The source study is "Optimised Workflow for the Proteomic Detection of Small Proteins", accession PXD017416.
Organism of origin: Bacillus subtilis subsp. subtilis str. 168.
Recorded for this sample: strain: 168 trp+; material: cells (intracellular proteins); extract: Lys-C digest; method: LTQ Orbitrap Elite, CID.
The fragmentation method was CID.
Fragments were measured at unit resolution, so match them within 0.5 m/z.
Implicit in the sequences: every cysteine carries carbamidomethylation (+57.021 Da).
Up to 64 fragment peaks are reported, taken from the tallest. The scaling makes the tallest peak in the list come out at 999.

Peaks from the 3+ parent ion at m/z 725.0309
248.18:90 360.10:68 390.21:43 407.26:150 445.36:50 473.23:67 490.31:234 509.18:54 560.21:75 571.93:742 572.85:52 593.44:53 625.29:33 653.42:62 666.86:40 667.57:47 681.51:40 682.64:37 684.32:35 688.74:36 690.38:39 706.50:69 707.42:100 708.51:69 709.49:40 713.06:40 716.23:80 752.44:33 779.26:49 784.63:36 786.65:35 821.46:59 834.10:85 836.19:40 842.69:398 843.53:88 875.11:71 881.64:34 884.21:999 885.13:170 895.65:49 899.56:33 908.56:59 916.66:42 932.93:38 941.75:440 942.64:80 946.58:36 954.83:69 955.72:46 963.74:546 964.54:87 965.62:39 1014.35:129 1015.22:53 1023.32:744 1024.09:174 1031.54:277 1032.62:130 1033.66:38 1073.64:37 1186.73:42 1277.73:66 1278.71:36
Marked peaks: {"248.18": "y2", "490.31": "y4", "752.44": "y6", "571.93": "y9^2+", "884.21": "y15^2+", "941.75": "y16^2+", "1023.32": "y17^2+", "407.26": "b3", "916.66": "b8", "1031.54": "b9", "842.69": "b14^2+", "963.74": "b16^2+", "390.21": "b3-NH3", "1014.35": "b17^2+ or y17-H2O^2+", "1032.62": "b9 isotope"}
Rank 1: KYDPLAVEDSRFFDIETK
Reliability: firm
Elemental formula: C99H149N23O32; Monoisotopic mass: 2172.0739 Da; Share of listed intensity explained: 64%; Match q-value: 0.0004; From protein: Polyamine aminopropyltransferase (speE, P70998); Organism: Bacillus subtilis